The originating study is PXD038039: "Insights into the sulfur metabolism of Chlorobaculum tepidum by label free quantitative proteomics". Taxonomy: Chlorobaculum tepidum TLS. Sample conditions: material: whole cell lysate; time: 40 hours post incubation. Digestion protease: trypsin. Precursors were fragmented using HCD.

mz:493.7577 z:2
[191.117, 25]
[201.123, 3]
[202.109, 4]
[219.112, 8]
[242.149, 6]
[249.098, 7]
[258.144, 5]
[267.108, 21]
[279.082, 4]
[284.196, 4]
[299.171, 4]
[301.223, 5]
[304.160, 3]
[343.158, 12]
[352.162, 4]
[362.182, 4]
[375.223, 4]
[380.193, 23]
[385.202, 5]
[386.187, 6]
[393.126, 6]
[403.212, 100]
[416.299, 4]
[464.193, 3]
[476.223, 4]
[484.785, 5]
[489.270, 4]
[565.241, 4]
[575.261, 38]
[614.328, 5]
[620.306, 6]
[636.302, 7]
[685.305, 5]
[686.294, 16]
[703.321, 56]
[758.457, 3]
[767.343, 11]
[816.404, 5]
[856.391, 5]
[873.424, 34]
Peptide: LGIQGDPMR
Posterior probability: 0.99
Not ruled out: -
PTMs: none; Bond coverage: 5 of 8; Protein's organism: Chlorobaculum tepidum
Interpreted peaks: y3+ at 403.212, y6+ at 703.321, y5+ at 575.261, y8+ at 873.424, y6-NH3+ at 686.294, y6-H2O++ at 343.158, internal IQ at 242.149, y3-NH3+ at 386.187, y7+ at 816.404, y3-H2O+ at 385.202, y8-NH3+ at 856.391, y6-H2O+ at 685.305, y6++ at 352.162, internal GIQ at 299.171, b3+ at 284.196